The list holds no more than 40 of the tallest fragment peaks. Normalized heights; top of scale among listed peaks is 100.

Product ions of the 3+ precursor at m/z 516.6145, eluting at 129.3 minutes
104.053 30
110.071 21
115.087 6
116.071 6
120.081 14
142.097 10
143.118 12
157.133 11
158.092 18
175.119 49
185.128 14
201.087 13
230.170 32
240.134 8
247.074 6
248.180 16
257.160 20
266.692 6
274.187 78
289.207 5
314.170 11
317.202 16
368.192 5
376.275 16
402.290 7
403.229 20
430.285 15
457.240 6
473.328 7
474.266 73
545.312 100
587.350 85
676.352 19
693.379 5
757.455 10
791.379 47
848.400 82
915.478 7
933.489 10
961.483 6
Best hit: (tmt)-SLDMDGIIAEVR (99%)
PTMs: a TMT 6/10/11-plex tag on the N-terminus
Formula: C63[13C]4H115N16[15N]O22S
Share of listed intensity explained: 85%
Bond coverage: 11 of 11
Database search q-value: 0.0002
From protein: Keratin, type II cytoskeletal 8 (Krt8, P11679)
Residues: 259-270
Precursor neutral mass: 1546.822 Da
Assigned peaks: 104.053 = imm. M, 157.133 = IA-CO internal, 158.092 = y1-NH3, 175.119 = y1, 185.128 = IA internal, 201.087 = AE internal, 230.170 = whole tag, 247.074 = DM internal, 257.160 = y2-NH3, 274.187 = y2, 289.207 = a1, 314.170 = IAE internal, 317.202 = b1, 402.290 = a2, 403.229 = y3, 430.285 = b2, 457.240 = y4-NH3, 474.266 = y4, 545.312 = b3, 587.350 = y5, 676.352 = b4, 757.455 = y7, 791.379 = b5, 848.400 = b6, 933.489 = a7, 961.483 = b7

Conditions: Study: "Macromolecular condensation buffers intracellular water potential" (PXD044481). This one is from Mus musculus. Recorded for this sample: material: primary lung fibroblasts; tmt channels: control, hypoosmotic, hyperosmotic, low temperature, high temperature (duplicates) mixed in one run. Protease used: trypsin. Fragmentation by HCD; spectra measured on Q Exactive.